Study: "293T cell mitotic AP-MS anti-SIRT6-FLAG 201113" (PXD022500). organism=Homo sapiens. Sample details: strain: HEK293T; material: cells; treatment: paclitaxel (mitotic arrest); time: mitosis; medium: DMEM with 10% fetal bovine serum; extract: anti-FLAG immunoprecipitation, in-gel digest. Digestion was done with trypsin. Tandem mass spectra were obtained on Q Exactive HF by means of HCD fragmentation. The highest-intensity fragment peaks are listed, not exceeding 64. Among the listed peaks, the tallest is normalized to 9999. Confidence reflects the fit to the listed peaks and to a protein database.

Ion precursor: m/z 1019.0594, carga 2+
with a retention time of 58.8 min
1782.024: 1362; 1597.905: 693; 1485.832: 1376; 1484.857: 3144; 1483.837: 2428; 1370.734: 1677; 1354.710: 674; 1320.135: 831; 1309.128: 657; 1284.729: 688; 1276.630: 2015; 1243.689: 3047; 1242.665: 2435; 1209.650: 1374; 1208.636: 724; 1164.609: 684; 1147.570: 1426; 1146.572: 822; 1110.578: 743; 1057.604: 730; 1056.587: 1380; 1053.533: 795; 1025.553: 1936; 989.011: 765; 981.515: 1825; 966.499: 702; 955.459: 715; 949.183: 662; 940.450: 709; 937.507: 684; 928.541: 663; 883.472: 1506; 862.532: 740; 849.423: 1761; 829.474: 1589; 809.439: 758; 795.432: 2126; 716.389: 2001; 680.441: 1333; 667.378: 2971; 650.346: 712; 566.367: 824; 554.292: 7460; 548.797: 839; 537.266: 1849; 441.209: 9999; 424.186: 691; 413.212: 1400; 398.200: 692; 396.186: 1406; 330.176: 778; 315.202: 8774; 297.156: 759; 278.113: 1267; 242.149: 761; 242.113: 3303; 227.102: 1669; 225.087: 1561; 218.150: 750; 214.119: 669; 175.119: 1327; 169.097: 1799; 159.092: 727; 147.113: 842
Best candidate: [Carbamidomethyl]-SPAQILQWQVLSNTVPAK
ID confidence: more likely than not
Observed mass: 2036.104 Da
Ions assigned: y1 147.113; y2 218.150; y3 315.202; y7 716.389; y8 829.474; y9 928.541; y10 1056.587; y11 1242.665; y12 1370.734; y13 1483.837; b2 242.113; b4 441.209; b5 554.292; b6 667.378; b7 795.432; b8 981.515; b10 1208.636; b4-NH3 424.186; b5-NH3 537.266; b6-NH3 650.346; a2 214.119; a4 413.212; PA internal 169.097; QI internal 242.149; PAQ internal 297.156; immonium W 159.092